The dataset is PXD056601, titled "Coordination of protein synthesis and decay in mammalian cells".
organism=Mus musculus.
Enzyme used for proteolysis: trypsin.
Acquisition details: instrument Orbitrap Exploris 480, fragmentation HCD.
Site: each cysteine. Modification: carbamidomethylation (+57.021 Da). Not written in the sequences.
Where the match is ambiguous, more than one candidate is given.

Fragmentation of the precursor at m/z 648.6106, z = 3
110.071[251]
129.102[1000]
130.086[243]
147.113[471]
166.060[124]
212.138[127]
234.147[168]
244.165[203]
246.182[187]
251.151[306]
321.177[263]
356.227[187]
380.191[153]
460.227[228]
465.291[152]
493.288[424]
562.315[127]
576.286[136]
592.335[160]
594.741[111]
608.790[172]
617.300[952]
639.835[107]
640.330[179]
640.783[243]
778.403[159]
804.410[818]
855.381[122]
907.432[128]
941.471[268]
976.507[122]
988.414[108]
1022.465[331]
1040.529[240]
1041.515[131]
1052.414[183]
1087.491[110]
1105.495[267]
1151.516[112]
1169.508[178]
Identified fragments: 110.071 H immonium, 251.151 b2, 380.191 b3, 460.227 y6, 855.381 y11, 1022.465 y14-H2O
Putative IDs:
  LHEYCGGSGGAGGSGHGGGGGR | 60%
Precursor neutral mass: 1942.810 Da